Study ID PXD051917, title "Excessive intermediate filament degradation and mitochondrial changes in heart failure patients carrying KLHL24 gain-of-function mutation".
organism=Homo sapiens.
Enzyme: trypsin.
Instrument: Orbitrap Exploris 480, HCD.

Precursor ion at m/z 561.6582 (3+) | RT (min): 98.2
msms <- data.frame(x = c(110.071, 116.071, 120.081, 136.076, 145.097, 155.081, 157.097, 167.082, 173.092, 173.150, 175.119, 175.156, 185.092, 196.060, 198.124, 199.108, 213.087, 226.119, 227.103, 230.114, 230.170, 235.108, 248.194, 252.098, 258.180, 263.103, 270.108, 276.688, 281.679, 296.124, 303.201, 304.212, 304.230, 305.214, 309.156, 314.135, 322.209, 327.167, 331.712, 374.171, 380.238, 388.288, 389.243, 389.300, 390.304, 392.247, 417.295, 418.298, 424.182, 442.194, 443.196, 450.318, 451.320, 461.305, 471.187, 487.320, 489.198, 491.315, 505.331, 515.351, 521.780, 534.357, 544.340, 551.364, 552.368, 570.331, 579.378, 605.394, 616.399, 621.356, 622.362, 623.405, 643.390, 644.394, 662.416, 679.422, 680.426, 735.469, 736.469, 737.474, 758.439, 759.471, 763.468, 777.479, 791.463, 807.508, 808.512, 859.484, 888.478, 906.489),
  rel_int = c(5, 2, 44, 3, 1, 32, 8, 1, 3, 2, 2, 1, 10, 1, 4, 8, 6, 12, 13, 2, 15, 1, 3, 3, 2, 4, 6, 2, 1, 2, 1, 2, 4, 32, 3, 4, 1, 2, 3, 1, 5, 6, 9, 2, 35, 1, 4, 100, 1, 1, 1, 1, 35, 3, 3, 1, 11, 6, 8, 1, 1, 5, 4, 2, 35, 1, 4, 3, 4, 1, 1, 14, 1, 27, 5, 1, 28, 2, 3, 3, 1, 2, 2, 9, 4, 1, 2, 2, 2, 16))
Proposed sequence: [TMTpro]-IPEFDPGATK[TMTpro]
Confidence: 99%
Competing matches: none
Modified residues: a TMTpro tag on the N-terminus and a TMTpro tag on K10
Chemical formula: C65[13C]14H125N13[15N]4O22
Theoretical neutral mass: 1681.9536 Da
Precursor mass error: -0.5 ppm
Explained intensity: 79%
Backbone bonds with an ion: 9 of 9
Source protein: REST corepressor 3 (RCOR3, Q9P2K3)
Protein positions: 11-20
Organism: Homo sapiens
Stretches of unproven order: none
Assigned peaks:
120.081 immonium F
145.097 internal AT-CO
155.081 internal PG
173.092 internal AT
185.092 internal DP-CO
199.108 internal PE-CO
213.087 internal DP
226.119 internal PGA
227.103 internal PE
230.114 internal GAT
235.108 internal FD-CO
263.103 internal FD
270.108 internal DPG
276.688 y2 2+
303.201 y3-H2O 2+
305.214 intact tag
327.167 internal PGAT
331.712 y4-H2O 2+
374.171 internal PEF
380.238 y5-H2O 2+
389.243 y5 2+
390.304 a1
418.298 b1
451.320 y1
489.198 internal PEFD
515.351 b2
534.357 y2-H2O
552.368 y2
605.394 y3-H2O
616.399 a3
623.405 y3
644.394 b3
662.416 y4-H2O
680.426 y4
759.471 y5-H2O
763.468 a4
777.479 y5
791.463 b4
888.478 b5-H2O
906.489 b5